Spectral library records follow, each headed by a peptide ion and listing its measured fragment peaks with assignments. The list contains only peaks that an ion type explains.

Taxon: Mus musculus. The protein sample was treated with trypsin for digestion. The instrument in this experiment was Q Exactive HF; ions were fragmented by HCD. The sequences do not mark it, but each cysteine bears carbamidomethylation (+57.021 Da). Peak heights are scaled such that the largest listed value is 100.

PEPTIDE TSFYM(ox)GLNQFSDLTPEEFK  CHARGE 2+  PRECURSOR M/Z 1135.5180
147.113 [5%] (y1)
189.087 [3%] (b2)
227.102 [6%] (internal PE)
294.181 [15%] (y2)
311.104 [6%] (internal YM(ox))
318.145 [21%] (b3-H2O)
336.156 [9%] (b3)
356.145 [12%] (internal PEE)
368.128 [4%] (internal YM(ox)G)
405.213 [7%] (y3-H2O)
423.224 [8%] (y3)
471.224 [4%] (a4)
481.212 [4%] (b4-H2O)
499.219 [5%] (b4)
503.212 [7%] (internal PEEF)
552.266 [4%] (y4)
628.246 [4%] (b5-H2O)
631.309 [5%] (y5-H2O)
639.274 [3%] (b6-CH4SO)
649.319 [100%] (y5)
750.367 [25%] (y6)
752.363 [5%] (b7-CH4SO)
788.363 [5%] (a7)
816.359 [3%] (b7)
863.451 [10%] (y7)
978.476 [9%] (y8)
1058.465 [3%] (b9)
1065.510 [20%] (y9)
1212.577 [19%] (y10)
1323.614 [7%] (y11-NH3)
1340.637 [8%] (y11)
1437.661 [4%] (y12-NH3)
1454.681 [22%] (y12)
1567.765 [4%] (y13)
1607.766 [4%] (y14-NH3)
1624.790 [19%] (y14)
1707.829 [4%] (y15-CH4SO)
1771.832 [5%] (y15)
P(correct): 99%